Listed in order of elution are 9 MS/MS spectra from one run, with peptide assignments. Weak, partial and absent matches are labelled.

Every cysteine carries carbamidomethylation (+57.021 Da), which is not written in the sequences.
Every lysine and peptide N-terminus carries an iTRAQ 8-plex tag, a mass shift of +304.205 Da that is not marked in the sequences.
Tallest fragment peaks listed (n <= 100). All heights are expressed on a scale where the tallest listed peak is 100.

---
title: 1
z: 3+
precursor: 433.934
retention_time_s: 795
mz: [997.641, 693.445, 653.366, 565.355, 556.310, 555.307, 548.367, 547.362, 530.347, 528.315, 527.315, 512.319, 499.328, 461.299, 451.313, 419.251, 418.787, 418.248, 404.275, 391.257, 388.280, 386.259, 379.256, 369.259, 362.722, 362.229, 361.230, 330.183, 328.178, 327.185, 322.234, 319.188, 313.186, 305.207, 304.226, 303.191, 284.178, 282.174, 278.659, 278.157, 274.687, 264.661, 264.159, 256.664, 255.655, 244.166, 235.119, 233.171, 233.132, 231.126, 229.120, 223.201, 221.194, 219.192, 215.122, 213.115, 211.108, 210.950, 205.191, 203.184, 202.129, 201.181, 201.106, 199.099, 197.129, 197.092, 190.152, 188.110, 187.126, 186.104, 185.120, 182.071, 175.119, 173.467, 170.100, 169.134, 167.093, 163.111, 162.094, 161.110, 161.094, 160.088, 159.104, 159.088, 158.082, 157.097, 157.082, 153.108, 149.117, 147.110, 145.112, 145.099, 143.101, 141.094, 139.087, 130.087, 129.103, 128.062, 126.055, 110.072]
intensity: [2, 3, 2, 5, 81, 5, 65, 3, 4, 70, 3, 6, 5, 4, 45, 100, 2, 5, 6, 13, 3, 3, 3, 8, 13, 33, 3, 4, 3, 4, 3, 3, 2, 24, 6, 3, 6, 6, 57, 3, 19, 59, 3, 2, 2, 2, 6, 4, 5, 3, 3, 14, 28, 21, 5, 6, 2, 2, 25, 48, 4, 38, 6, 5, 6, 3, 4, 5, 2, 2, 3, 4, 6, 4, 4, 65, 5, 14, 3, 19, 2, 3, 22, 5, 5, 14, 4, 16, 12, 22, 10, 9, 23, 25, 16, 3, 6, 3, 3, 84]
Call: GGHPVPK (95%)
Stretches of unproven order: none
Fragment matches: [(110.072, "imm. H"), (169.134, "int PV-CO"), (197.129, "int PV"), (235.119, "int HP"), (274.687, "y2++"), (278.659, "b3++"), (305.207, "tag ion"), (327.185, "b4++"), (362.229, "b1+"), (391.257, "a2+"), (419.251, "b2+"), (451.313, "y1+"), (528.315, "a3+"), (548.367, "y2+"), (556.310, "b3+"), (653.366, "b4+")]

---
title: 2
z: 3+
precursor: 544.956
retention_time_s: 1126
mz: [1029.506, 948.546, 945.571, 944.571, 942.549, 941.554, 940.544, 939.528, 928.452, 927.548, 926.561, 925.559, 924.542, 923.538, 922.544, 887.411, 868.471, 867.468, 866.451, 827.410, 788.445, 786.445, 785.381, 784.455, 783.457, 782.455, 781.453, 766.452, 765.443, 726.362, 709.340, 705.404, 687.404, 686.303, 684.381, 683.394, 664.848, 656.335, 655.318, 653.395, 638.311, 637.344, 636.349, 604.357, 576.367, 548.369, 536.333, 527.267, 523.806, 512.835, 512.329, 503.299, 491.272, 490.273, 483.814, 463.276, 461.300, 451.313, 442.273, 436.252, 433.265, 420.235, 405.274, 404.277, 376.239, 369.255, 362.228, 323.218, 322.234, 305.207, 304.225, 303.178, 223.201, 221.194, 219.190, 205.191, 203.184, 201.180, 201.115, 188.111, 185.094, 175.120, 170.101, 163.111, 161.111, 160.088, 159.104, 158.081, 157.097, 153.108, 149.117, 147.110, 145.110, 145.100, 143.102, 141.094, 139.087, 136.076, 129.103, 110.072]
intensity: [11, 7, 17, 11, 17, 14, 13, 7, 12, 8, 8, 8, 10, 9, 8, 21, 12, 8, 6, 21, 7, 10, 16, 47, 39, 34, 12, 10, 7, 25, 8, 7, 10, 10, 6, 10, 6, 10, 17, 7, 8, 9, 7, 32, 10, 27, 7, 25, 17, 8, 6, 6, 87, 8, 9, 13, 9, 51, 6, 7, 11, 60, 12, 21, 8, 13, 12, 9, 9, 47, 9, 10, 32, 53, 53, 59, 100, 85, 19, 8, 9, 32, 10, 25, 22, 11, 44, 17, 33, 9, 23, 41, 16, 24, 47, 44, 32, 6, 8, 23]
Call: DAITTTAQSHQR (99%)
Stretches of unproven order: S9-H10
Fragment matches: [(110.072, "imm. H"), (175.120, "y1+"), (303.178, "y2+"), (420.235, "b1+"), (463.276, "a2+"), (491.272, "b2+"), (527.267, "y4+"), (576.367, "a3+"), (604.357, "b3+"), (638.311, "y5-NH3+"), (655.318, "y5+"), (687.404, "b4-H2O+"), (705.404, "b4+"), (709.340, "y6-NH3+"), (726.362, "y6+"), (788.445, "b5-H2O+"), (827.410, "y7+"), (928.452, "y8+"), (1029.506, "y9+")]

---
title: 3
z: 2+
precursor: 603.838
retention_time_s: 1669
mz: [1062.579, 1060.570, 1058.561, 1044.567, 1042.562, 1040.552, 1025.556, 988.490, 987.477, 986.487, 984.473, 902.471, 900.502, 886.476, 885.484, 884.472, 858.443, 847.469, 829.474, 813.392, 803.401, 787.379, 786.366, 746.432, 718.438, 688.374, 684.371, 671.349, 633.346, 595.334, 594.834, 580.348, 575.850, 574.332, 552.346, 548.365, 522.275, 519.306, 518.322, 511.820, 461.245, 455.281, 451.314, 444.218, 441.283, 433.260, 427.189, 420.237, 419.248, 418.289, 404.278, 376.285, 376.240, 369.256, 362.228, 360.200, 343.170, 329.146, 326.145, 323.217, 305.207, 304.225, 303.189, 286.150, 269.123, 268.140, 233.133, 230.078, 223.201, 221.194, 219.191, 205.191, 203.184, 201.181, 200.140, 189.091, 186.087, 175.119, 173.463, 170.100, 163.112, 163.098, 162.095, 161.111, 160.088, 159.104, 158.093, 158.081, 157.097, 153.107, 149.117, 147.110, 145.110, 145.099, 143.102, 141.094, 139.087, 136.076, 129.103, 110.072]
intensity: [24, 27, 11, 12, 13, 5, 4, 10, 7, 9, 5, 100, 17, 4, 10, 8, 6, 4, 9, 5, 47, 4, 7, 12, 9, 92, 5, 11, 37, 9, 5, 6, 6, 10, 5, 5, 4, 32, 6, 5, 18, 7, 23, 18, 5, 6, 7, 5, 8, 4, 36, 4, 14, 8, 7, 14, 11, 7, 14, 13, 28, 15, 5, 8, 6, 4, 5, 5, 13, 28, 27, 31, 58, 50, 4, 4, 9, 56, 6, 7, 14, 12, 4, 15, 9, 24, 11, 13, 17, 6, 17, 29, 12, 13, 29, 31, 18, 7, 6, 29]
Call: VDNITGQR (99%)
Stretches of unproven order: G6-Q7
Fragment matches: [(158.093, "y1-NH3+"), (175.119, "y1+"), (286.150, "y2-NH3+"), (343.170, "y3-NH3+"), (360.200, "y3+"), (376.285, "a1+"), (404.278, "b1+"), (444.218, "y4-NH3+"), (461.245, "y4+"), (519.306, "b2+"), (574.332, "y5+"), (594.834, "parent-H2O++"), (595.334, "parent-NH3++"), (633.346, "b3+"), (671.349, "y6-NH3+"), (688.374, "y6+"), (718.438, "a4+"), (746.432, "b4+"), (786.366, "y7-NH3+"), (803.401, "y7+"), (829.474, "b5-H2O+"), (847.469, "b5+"), (886.476, "b6-H2O+")]

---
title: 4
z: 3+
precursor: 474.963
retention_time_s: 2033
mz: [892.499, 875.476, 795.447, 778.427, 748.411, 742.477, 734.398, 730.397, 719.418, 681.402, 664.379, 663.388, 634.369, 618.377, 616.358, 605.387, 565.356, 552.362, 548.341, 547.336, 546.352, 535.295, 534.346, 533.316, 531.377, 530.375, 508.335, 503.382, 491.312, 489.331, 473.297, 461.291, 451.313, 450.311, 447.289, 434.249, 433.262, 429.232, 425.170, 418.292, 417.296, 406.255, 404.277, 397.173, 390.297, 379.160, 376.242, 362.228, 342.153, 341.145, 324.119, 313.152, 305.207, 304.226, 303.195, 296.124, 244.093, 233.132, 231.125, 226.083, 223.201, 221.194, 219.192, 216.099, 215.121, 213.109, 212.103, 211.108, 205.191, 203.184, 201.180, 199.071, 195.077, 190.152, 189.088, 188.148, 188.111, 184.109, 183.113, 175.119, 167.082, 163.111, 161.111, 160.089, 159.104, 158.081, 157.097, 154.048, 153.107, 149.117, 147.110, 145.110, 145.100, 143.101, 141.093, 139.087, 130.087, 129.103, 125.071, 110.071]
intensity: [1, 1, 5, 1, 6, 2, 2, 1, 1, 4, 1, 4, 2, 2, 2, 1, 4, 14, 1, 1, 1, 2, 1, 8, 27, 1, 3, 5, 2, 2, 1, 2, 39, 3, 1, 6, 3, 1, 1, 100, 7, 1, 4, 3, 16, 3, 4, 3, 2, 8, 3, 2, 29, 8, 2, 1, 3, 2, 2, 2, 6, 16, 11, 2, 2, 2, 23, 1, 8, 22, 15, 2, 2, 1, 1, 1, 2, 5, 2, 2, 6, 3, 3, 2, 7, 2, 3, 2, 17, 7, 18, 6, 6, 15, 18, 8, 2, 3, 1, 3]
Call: IIPNETK (50%); else LIPNETK (50%)
The sequence fits with Ile and with Leu.
Fragment matches (best match): [(341.145, "int PNE"), (390.297, "a1+"), (418.292, "b1+"), (451.313, "y1+"), (503.382, "a2+"), (531.377, "b2+"), (534.346, "y2-H2O+"), (552.362, "y2+"), (663.388, "y3-H2O+"), (664.379, "y3-NH3+"), (681.402, "y3+"), (742.477, "b4+"), (778.427, "y4-NH3+"), (795.447, "y4+"), (875.476, "y5-NH3+"), (892.499, "y5+")]

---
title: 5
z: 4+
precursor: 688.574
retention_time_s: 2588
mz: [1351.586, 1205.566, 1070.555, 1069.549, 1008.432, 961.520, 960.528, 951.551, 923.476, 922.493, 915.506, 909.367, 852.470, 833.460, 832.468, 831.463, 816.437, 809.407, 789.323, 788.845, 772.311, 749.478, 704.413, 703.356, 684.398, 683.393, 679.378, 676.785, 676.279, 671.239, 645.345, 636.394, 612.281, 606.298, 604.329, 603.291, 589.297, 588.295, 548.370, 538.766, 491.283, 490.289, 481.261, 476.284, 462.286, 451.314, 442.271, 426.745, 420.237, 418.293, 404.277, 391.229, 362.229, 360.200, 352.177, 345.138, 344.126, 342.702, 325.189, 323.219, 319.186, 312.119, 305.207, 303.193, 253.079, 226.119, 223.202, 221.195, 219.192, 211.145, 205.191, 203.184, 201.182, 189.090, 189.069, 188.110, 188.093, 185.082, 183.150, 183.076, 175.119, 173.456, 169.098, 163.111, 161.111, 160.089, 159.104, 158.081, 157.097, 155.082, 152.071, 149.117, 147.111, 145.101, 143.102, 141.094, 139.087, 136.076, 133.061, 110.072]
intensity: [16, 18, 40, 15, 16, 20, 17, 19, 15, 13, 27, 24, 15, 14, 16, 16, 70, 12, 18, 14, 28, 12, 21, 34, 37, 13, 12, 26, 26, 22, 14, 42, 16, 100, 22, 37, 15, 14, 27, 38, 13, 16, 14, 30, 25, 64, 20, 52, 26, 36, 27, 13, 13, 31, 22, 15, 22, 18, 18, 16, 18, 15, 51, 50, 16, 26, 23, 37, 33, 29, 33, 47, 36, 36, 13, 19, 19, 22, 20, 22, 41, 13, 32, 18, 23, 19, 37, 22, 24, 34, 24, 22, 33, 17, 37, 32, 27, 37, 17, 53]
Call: DADPLVMGAPGAPMDVHCHDANR picked at isotope +1 (99%)
Stretches of unproven order: M7-A9, P10-A12, P13-D15, H19-D20, A21-N22
Fragment matches: [(110.072, "imm. H"), (175.119, "y1+"), (226.119, "int GAP"), (344.126, "int PMD"), (360.200, "y3+"), (420.237, "b1+"), (491.283, "b2+"), (588.295, "b3-H2O+"), (589.297, "b3-H2O+ isotope"), (606.298, "b3+"), (612.281, "y5+"), (676.279, "y11++"), (676.785, "y11++ isotope"), (703.356, "b4+"), (772.311, "y6+"), (788.845, "y14++"), (816.437, "b5+"), (909.367, "y7+"), (915.506, "b6+"), (1008.432, "y8+"), (1351.586, "y11+")]

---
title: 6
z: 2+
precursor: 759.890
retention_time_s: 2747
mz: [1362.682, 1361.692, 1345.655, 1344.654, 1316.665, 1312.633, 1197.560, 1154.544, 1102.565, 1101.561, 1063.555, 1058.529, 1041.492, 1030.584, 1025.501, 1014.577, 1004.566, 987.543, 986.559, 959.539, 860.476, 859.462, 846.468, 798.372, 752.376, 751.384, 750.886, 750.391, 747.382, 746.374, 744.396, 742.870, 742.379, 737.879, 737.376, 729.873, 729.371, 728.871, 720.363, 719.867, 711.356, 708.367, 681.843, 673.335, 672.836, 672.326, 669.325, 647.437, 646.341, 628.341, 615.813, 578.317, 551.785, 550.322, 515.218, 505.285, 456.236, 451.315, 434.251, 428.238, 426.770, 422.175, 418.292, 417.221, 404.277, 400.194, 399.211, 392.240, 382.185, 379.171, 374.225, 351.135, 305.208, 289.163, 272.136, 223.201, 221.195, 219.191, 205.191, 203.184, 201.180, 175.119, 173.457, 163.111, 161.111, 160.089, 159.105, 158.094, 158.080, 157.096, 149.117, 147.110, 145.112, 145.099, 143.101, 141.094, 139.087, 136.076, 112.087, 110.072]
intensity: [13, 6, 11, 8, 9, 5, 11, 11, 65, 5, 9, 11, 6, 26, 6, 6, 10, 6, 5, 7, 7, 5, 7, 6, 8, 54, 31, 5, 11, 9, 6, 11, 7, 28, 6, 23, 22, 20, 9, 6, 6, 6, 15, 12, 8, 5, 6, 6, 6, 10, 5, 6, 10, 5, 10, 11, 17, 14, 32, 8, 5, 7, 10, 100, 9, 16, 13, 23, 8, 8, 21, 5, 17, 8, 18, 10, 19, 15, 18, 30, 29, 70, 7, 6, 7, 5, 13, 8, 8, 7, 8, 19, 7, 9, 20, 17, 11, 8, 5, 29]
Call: EAFTVIDQNR with a sodium ion in place of a proton (+21.982 Da) (unlocalised) (90%)
Fragment matches: [(112.087, "imm. R-NH3"), (158.094, "y1-NH3+"), (175.119, "y1+"), (272.136, "y2-NH3+"), (289.163, "y2+"), (399.211, "y3-H2O+"), (400.194, "y3-NH3+"), (417.221, "y3+"), (428.238, "a1+"), (456.236, "b1+"), (515.218, "y4-NH3+"), (646.341, "a3+"), (744.396, "y6+"), (750.886, "parent-H2O++"), (751.384, "parent-NH3++"), (987.543, "b6+"), (1063.555, "y9+"), (1102.565, "b7+"), (1344.654, "b9+"), (1345.655, "b9+ isotope")]

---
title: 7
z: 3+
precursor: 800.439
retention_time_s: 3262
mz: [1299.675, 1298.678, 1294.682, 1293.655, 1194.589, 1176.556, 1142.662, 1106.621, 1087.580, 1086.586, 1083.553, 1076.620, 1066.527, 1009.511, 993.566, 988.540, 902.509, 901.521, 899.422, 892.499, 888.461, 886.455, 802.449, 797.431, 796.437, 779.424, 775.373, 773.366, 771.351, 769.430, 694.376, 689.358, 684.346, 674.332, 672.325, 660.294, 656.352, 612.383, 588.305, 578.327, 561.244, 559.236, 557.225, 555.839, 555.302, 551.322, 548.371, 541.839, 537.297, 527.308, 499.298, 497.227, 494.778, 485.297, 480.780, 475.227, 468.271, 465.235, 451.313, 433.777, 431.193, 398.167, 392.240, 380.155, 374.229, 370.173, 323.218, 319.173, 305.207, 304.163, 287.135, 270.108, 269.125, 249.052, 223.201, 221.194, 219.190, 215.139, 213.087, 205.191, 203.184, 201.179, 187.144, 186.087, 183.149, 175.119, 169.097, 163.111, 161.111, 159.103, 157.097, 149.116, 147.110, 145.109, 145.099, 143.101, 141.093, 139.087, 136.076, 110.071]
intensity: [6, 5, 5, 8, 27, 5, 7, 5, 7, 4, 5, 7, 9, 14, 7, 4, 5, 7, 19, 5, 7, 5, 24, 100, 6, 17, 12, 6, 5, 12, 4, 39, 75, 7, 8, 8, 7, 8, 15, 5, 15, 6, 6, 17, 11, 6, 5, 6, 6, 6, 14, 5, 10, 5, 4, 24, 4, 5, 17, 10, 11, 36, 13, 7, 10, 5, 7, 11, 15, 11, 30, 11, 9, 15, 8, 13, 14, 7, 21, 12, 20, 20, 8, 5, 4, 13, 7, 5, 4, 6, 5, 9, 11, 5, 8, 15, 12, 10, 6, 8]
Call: KEMLLFEPAAPEDSGR picked at isotope +1 (55%)
Fragment matches: [(175.119, "y1+"), (319.173, "y3+"), (433.777, "b2++"), (499.298, "b3++"), (555.839, "b4++"), (612.383, "b5++"), (660.294, "y6+"), (899.422, "y9+")]

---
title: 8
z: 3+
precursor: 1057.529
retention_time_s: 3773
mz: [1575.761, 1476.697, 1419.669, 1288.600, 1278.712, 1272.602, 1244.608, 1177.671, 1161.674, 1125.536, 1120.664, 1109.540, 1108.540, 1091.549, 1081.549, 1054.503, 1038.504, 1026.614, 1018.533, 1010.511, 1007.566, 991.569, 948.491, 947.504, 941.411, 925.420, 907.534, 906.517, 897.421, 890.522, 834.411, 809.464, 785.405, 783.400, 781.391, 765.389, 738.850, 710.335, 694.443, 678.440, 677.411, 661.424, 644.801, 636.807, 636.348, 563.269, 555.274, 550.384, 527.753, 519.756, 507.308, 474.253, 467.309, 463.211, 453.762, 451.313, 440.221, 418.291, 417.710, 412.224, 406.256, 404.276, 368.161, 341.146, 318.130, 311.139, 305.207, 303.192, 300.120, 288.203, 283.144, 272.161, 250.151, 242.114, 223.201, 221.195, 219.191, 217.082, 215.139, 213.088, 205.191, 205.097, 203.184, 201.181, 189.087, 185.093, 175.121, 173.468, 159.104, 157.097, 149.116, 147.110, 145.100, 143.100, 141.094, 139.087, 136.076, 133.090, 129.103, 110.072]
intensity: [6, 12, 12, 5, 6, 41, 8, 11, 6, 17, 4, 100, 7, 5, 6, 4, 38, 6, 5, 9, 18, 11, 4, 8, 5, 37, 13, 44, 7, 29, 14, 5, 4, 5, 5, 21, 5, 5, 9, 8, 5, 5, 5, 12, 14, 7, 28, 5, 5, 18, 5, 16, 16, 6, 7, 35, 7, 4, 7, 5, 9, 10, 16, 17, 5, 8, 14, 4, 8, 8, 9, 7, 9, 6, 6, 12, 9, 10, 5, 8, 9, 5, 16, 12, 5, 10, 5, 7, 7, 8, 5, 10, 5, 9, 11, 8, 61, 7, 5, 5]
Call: TTEECLAYFGVSETTGLTP(+15.99)DQVK (40%)
Fragment matches: [(129.103, "int GV-CO"), (136.076, "imm. Y"), (157.097, "int GV"), (189.087, "int SE-CO"), (205.097, "int FG"), (215.139, "int LT"), (217.082, "int SE"), (272.161, "int TGL"), (283.144, "int YF-CO"), (300.120, "int SET-H2O"), (311.139, "int YF"), (318.130, "int SET"), (368.161, "int YFG"), (406.256, "b1+"), (451.313, "y1+"), (453.762, "y5++"), (507.308, "b2+"), (550.384, "y2+"), (636.348, "b3+"), (678.440, "y3+"), (765.389, "b4+"), (897.421, "a5+"), (906.517, "y5+"), (925.420, "b5+"), (1007.566, "y6+"), (1010.511, "a6+"), (1038.504, "b6+"), (1081.549, "a7+"), (1109.540, "b7+"), (1177.671, "y8+"), (1244.608, "a8+"), (1272.602, "b8+"), (1278.712, "y9+"), (1419.669, "b9+"), (1476.697, "b10+"), (1575.761, "b11+")]

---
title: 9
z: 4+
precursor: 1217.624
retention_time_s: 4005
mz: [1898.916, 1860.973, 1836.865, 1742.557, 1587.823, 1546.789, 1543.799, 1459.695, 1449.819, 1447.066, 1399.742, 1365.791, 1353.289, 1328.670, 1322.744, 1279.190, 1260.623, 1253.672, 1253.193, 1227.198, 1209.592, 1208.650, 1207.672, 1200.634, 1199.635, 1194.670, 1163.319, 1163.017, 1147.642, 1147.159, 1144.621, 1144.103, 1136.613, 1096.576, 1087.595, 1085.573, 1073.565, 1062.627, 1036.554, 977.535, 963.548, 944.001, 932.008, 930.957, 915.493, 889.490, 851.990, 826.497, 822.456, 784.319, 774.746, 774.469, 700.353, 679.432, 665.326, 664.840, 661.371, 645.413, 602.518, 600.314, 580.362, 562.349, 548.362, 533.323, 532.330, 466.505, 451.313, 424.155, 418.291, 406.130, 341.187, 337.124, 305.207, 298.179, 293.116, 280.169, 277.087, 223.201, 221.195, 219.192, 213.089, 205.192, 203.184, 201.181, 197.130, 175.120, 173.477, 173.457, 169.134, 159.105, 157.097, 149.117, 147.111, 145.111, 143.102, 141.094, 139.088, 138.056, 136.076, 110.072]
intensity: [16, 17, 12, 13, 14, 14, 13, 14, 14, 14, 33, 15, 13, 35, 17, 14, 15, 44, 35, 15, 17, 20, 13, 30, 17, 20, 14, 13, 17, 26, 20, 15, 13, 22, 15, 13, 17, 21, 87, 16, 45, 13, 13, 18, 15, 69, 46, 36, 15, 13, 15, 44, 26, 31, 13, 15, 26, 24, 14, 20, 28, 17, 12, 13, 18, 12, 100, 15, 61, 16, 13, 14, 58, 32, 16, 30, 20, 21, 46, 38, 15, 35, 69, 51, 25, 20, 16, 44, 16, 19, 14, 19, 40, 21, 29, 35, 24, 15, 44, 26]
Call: LNEIDFYEAFM(+15.99)EEPVTIPDKPNSEEEIVHFVEK picked at isotope +1 (50%); else LNEIDFYEAFMEEP(+15.99)VTIPDKPNSEEEIVHFVEK picked at isotope +1 (25%); else LNEIDFYEAFM(+15.99)EEPVTIPDKPN(+0.98)SEEEIVHFVEK (10%); else LNEIDFYEAFMEEPVTIP(+15.99)DKPNSEEEIVHFVEK picked at isotope +1 (10%)
Fragment matches (best match): [(110.072, "imm. H"), (136.076, "imm. Y"), (280.169, "int PVT-H2O"), (298.179, "int PVT"), (406.130, "int M(+15.99)EE"), (418.291, "b1+"), (424.155, "int FM(+15.99)E"), (451.313, "y1+"), (532.330, "b2+"), (562.349, "y2-H2O+"), (580.362, "y2+"), (661.371, "b3+"), (679.432, "y3+"), (774.469, "b4+"), (826.497, "y4+"), (889.490, "b5+"), (963.548, "y5+"), (1036.554, "b6+"), (1062.627, "y6+"), (1147.159, "y14++"), (1199.635, "b7+"), (1200.634, "b7+ isotope"), (1253.193, "y16++"), (1328.670, "b8+"), (1543.799, "b21-NH3++"), (1546.789, "b10+"), (1860.973, "y13+")]

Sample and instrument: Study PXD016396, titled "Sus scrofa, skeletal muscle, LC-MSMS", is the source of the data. Source species: Sus scrofa domesticus. The sample: run type: fraction series; strain: Duroc x Landrace x Large White crossbred; material: longissimus dorsi skeletal muscle; multiplexed diets: control (1.31% lysine), lysine deficiency (0.83% lysine), lysine rescue, pooled reference; fraction: 12. Proteolysis: trypsin. The measurements used Orbitrap Fusion as the mass spectrometer and HCD for fragmentation.